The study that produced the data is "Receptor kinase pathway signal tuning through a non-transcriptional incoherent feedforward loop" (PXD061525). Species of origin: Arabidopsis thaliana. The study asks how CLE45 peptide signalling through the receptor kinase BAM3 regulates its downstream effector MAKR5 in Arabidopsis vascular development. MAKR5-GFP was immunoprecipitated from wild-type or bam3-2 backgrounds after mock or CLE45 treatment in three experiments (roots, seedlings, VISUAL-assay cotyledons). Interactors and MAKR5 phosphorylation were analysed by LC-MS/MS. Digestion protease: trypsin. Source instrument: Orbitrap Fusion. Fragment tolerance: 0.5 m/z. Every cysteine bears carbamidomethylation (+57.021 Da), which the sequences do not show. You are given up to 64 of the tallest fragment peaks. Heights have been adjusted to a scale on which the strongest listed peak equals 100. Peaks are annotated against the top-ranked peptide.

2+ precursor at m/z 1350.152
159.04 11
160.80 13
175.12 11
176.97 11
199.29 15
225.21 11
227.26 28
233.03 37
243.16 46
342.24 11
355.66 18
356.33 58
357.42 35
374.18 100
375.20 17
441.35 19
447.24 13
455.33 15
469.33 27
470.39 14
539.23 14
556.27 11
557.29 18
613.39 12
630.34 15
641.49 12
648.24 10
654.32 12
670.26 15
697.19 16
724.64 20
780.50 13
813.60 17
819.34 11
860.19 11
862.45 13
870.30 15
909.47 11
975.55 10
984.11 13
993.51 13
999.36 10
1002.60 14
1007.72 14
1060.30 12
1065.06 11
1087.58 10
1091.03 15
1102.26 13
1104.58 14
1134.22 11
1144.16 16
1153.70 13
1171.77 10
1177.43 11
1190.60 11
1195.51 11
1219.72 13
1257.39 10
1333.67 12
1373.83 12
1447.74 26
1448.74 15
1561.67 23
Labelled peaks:
ion	m/z
y6	630.34
y9 +DMV	975.55
y10 +E	1104.58
y11 +D	1219.72
y13 +PM	1447.74
y13(2+)	724.64
y14 +N	1561.67
b2 +IE	243.16
b3 +L	356.33
b4 +L	469.33
y4-NH3	455.33
y6-NH3	613.39
y10-NH3	1087.58
b2-H2O	225.21
a4	441.35
imm W	159.04
y13 13C	1448.74
Suggested sequence: IELLIDPGTWNPMDEDMVSADPIK
Est. probability: 0.99
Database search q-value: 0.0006
Neutral mass: 2698.289 Da